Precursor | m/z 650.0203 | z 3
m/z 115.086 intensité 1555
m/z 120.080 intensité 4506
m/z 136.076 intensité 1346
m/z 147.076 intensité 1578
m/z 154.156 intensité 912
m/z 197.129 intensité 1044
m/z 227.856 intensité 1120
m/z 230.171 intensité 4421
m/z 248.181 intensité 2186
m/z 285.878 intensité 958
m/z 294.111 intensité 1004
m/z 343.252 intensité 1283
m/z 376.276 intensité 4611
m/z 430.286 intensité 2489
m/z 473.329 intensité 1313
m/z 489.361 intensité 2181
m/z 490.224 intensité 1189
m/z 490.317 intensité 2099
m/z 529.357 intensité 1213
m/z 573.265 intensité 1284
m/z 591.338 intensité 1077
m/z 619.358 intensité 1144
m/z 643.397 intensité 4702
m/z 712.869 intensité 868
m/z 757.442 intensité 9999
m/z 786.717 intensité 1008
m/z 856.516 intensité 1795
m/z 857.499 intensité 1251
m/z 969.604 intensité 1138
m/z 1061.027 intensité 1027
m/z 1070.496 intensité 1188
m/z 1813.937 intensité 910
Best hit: (+229.16)-ISVNNVLPVFDNLM(+15.99)Q
Est. probability: 0.95
Modifications: a TMT 6/10/11-plex tag on the N-terminus and oxidation on M14; Molecular formula: C84[13C]4H143N20[15N]O26S; Explained intensity: 57%; Bond coverage: 9 of 14; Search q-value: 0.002; From protein: Cathepsin D (CTSD, P07339); Protein positions: 206-220; Species: Homo sapiens; Specificity: one end was not made by the enzyme; Order not shown by the fragments: P8-L13
Fragment matches:
  120.080 imm. F
  147.076 y1
  197.129 int PV
  230.171 intact tag
  294.111 y2
  343.252 b1
  430.286 b2
  529.357 b3
  573.265 int PVFDN
  643.397 b4
  757.442 b5
  856.516 b6
  969.604 b7

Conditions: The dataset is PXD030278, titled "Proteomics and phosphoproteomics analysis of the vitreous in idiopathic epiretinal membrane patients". Sample source (organism): Homo sapiens. Protein cleavage by trypsin. Setup: Orbitrap Exploris 480, HCD.